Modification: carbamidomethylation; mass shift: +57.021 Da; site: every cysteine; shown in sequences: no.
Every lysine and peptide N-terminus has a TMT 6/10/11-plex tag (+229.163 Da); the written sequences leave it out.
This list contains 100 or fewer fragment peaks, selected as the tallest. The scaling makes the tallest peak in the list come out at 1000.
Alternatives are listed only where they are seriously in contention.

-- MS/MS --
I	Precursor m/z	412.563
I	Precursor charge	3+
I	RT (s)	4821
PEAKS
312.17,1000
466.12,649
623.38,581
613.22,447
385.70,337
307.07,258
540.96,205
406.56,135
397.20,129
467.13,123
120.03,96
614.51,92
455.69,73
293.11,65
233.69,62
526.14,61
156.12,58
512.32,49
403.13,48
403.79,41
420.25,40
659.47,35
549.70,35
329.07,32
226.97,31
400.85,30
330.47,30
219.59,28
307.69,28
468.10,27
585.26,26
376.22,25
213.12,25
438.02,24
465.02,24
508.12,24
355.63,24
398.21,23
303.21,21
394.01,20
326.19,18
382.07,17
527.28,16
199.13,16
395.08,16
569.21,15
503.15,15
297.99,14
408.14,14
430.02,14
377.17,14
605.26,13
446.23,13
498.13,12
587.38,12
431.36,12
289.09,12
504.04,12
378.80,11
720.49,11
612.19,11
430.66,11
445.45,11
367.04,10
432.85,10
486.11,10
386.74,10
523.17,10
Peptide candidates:
1. VHFPEALGH, probability 0.99
Modifications: only the fixed ones
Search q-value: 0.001
Taxon: Mus musculus
Measured neutral mass: 1234.667 Da
Termini: one end was not made by the enzyme
Order not shown by the fragments: none
Annotated peaks: 120.03 (imm F), 156.12 (y1), 213.12 (y2), 307.07 (b3(2+)), 312.17 (y6(2+)), 329.07 (b1), 355.63 (b4(2+)), 385.70 (y7(2+)), 397.20 (y4), 398.21 (y4 M+1), 406.56 (prec-H2O(3+)), 420.25 (b5(2+)), 455.69 (b6(2+)), 466.12 (b2), 467.13 (b2 M+1), 512.32 (b7(2+)), 526.14 (y5), 527.28 (y5 M+1), 540.96 (b8(2+)), 585.26 (a3), 613.22 (b3), 623.38 (y6)

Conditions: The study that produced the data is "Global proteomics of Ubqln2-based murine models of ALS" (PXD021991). The study covers Homo sapiens and Mus musculus. Recorded for this sample: material: hippocampus; tmt channels: Ubqln2 knockout and wild type littermates mixed; method: TMT10-plex SPS-MS3, Orbitrap Fusion; fraction: 7. Digested with trypsin. Fragmentation used: CID. Fragment masses are of low resolution, good to about 0.5 m/z.